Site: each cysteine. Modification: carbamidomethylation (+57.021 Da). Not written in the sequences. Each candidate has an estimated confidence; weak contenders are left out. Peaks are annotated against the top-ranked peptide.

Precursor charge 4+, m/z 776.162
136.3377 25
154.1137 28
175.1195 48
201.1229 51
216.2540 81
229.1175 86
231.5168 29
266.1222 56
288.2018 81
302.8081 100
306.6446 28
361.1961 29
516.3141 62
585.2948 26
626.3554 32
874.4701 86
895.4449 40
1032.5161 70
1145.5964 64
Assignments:
- 175.12: y1 +R
- 288.20: y2 +I
- 516.31: y4 +VE
- 895.44: y7 +TYD
- 1032.52: y8 +H
- 1145.60: y9 +L
- 266.12: b2 +HQ
- 874.47: b8
- 361.20: b3-H2O
- 201.12: int(VE-CO)
- 229.12: int(VE)
Proposed peptide: HQLPIEGVVEAIIDGVQSALHTYDVEIR, probability 90%
PTMs: none
Matched intensity: 66%
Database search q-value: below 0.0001
Observed mass: 3100.619 Da
Order taken from the database: H1-Q2, L3-V8, V9-A19, T22-D24, V25-E26

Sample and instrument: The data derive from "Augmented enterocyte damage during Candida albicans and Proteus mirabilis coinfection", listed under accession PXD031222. Species listed for the study: Candida albicans and Proteus mirabilis HI4320. Experimental condition: strain: HI4320; medium: KBM cell culture medium; treatment: none (unconditioned medium); time: 5 h. Proteolysis was carried out with trypsin. Note that the instrument was Q Exactive HF.